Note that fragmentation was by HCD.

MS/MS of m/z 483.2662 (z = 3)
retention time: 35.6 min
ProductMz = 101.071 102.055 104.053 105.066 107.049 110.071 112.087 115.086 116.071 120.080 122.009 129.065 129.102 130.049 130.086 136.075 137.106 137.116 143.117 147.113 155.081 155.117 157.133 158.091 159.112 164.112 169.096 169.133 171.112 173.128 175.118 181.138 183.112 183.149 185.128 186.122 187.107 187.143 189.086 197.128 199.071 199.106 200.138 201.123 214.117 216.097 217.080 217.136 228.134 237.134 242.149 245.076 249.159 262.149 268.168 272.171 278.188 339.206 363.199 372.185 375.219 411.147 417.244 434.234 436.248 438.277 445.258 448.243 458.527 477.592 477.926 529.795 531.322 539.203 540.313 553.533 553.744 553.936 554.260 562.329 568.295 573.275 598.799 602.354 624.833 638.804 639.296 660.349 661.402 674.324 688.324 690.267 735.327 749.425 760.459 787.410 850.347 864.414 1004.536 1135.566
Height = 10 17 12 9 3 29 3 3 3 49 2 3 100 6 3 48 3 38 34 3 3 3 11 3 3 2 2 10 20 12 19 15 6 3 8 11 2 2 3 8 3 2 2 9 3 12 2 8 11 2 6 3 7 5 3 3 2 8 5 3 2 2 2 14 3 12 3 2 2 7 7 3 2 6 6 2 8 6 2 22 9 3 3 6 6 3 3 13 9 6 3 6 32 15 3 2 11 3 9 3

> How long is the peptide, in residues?
13 residues in total.

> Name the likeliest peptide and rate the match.
KALMDEVVKATSR [confident]

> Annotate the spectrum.
102.055 imm(E); 104.053 imm(M); 112.087 imm(R-NH3); 158.091 y1-NH3; 175.118 y1; 183.112 b2-NH3; 200.138 b2; 262.149 y2; 363.199 y3; 434.234 y4; 436.248 y8-H2O++; 445.258 y8++; 477.592 precursor-NH3+++; 477.926 precursor-NH3+++ iso1; 562.329 y5; 568.295 y10++; 624.833 y11++; 660.349 y12++; 661.402 y6; 688.324 b6; 760.459 y7; 787.410 b7; 1004.536 y9; 1135.566 y10

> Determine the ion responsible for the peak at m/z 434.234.
m/z 434.234 is assigned as y4, that is, the last 4 residues (ATSR), charge 1+.